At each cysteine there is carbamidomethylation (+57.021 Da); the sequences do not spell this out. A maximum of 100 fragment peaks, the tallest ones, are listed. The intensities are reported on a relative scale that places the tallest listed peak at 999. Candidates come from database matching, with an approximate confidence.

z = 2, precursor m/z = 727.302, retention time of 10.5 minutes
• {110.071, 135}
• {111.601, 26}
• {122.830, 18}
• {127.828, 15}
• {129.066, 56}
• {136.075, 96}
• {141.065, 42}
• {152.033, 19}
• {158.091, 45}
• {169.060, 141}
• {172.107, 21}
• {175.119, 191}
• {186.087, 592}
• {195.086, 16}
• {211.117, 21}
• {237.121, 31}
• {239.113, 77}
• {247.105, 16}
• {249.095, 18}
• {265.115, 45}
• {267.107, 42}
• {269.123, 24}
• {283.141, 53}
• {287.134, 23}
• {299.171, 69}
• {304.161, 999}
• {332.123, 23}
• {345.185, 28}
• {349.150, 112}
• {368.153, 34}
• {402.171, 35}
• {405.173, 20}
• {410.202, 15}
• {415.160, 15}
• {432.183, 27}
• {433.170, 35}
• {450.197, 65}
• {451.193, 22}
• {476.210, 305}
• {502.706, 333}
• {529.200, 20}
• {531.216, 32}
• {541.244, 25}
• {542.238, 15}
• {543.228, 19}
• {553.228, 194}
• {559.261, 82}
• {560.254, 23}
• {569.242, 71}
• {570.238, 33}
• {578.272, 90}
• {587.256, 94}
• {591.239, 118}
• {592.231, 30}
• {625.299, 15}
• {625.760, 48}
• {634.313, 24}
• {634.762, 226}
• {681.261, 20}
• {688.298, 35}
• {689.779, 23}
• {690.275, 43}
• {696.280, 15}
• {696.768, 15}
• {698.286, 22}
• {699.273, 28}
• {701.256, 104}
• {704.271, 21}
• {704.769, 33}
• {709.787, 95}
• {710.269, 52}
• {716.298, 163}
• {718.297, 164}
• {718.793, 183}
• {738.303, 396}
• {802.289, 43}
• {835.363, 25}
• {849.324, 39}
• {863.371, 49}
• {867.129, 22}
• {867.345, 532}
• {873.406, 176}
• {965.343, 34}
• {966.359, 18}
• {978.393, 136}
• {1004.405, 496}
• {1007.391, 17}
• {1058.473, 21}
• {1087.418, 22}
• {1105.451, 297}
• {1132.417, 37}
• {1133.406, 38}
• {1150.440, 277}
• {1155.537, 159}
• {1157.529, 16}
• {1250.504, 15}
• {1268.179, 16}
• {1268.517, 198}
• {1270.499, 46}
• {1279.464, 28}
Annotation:
m/z 304.16: y2
m/z 186.09: b2
m/z 867.35: y7
m/z 1004.41: y8
m/z 738.30: y6
m/z 502.71: y8++
m/z 476.21: y4
m/z 1105.45: y9
m/z 1150.44: b10
m/z 634.76: y10++
m/z 1268.52: y10
m/z 553.23: y9++
m/z 175.12: y1
m/z 718.79: precursor-NH3++
m/z 718.30: precursor-H2O++
m/z 716.30: b6
m/z 169.06: b2-NH3
m/z 978.39: b8
m/z 110.07: imm H
m/z 591.24: y5
m/z 349.15: b3
m/z 136.08: imm Y
m/z 587.26: b5
m/z 559.26: a5
m/z 239.11: int(TH)
m/z 569.24: b5-H2O
m/z 450.20: b4
m/z 863.37: b7
m/z 625.76: y10-H2O++
m/z 265.12: int(YT)
m/z 158.09: a2
m/z 690.28: y11-NH3++
m/z 267.11: int(HE)
m/z 1133.41: b10-NH3
m/z 433.17: b4-NH3
m/z 368.15: int(THE)
m/z 531.22: int(YTHE)
m/z 237.12: int(YT-CO)
m/z 699.27: b6-NH3
m/z 432.18: b7++
m/z 689.78: y11-H2O++
m/z 332.12: b3-NH3
m/z 287.13: y2-NH3
m/z 698.29: b6-H2O
m/z 211.12: int(TH-CO)
m/z 529.20: int(HEFD)
m/z 247.11: int(YT-H2O)
m/z 1250.50: y10-H2O
First choice: GQYTHEFDGDER (99%)
PTMs: none; Theoretical neutral mass: 1452.5906 Da; Matched intensity: 79%; Measured neutral mass: 1452.589 Da; Residues the ladder does not order: G1-Q2, G9-D10

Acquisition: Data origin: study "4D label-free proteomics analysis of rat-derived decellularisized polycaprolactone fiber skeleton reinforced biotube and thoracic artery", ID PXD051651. The sample originates from Rattus norvegicus. The proteins underwent trypsin digestion. Spectra were acquired by HCD fragmentation; the instrument was Orbitrap Fusion.